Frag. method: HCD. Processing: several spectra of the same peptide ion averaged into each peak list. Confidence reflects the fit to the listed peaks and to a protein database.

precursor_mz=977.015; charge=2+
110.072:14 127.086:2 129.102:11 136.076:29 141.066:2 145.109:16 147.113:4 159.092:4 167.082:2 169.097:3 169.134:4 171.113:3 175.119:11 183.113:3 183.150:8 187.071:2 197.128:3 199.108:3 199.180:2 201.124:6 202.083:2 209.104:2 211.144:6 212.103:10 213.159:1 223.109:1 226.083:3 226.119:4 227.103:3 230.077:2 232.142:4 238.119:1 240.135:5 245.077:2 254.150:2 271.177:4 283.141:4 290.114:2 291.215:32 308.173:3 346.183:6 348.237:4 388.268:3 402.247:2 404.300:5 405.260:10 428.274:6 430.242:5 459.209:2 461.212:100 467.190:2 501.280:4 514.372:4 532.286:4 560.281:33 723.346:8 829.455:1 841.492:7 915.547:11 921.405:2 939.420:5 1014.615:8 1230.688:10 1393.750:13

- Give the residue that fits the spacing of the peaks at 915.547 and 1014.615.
  The match is valine (V): gap 99.068, residue mass 99.068.

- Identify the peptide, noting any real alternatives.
  - [iTRAQ4plex]-SNDVYSEVGNMVLILR 0.99

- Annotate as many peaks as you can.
  175.119 y1+, 514.372 y4+, 915.547 y8+, 1014.615 y9+, 1230.688 y11+, 1393.750 y12+, 232.142 b1+, 346.183 b2+, 461.212 b3+, 560.281 b4+, 723.346 b5+, 939.420 b7+, 271.177 y2-NH3+, 841.492 y7-NH3+, 921.405 b7-H2O+, 532.286 a4+, 202.083 internal ND-CO, 213.159 internal VL, 230.077 internal ND, 136.076 Imm-Y, 145.109 intact tag

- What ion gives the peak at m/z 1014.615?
  m/z 1014.615 is labelled y9+, which refers to the last 9 residues (VGNMVLILR), charge 1+.